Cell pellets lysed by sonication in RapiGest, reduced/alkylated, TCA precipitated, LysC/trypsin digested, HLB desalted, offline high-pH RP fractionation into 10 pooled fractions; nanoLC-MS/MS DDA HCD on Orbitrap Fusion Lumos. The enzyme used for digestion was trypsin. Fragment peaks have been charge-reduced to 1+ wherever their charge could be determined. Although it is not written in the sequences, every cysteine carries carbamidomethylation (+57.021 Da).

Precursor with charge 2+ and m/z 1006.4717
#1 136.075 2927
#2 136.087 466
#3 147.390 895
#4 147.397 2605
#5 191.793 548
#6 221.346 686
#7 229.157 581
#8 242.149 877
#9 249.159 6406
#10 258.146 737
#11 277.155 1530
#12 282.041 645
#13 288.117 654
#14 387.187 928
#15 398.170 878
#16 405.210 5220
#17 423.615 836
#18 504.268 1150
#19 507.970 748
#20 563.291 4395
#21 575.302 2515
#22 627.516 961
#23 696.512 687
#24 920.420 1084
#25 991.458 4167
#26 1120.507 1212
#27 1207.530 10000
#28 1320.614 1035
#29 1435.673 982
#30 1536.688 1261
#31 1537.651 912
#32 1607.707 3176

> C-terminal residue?
K, that is, lysine.

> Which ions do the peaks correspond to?
m/z 504.268: y(4)
m/z 575.302: y(5) +A
m/z 920.420: y(8) +SQ(deam)E
m/z 991.458: y(9) +A
m/z 1120.507: y(10) +E
m/z 1207.530: y(11) +S
m/z 1320.614: y(12) +L
m/z 1536.688: y(14) +TD
m/z 277.155: b(2) +YI
m/z 405.210: b(3) +Q
m/z 258.146: y(2)-18
m/z 387.187: y(3)-18
m/z 249.159: a(2)
m/z 242.149: internal IQ
m/z 288.117: internal ATD
m/z 136.075: imm. Y

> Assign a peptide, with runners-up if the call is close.
YIQATDLSEASQ(deam)EAVEEK
Probability correct: 95%

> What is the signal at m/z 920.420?
At m/z 920.420: y(8), corresponding to the last 8 residues (SQEAVEEK), charge 1+.